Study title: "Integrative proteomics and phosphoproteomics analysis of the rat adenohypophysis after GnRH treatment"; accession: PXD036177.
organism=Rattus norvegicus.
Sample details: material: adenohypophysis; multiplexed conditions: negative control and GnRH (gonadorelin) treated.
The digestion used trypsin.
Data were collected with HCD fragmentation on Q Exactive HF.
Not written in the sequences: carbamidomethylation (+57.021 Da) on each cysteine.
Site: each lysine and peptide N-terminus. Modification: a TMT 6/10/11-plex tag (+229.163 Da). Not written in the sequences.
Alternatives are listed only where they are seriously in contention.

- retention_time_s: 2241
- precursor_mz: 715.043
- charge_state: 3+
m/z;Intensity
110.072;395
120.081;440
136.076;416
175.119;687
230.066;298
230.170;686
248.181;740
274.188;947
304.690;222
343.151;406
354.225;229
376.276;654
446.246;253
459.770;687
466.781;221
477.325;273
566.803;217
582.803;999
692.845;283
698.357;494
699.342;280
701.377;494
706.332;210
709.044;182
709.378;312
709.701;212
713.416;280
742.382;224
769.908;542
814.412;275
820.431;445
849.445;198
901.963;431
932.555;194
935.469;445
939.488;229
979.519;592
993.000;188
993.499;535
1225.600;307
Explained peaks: 175.119: y(1), 274.188: y(2), 979.519: y(9), 1225.600: y(11), 849.445: y(13)++, 446.246: b(2), 459.770: b(4)++, 582.803: b(6)++, 692.845: b(8)++, 742.382: b(9)++, 814.412: b(11)++, 935.469: b(13)++, 709.044: p-H2O+++, 136.076: immonium Y, 230.170: cleaved tag, 709.378: p-H2O+++ isotope
ID: TDKDMDGYVSGLEVR, very high, 99%
Mods: only the fixed ones | Explained intensity: 46% | Species: Rattus norvegicus | Measured neutral mass: 2142.107 Da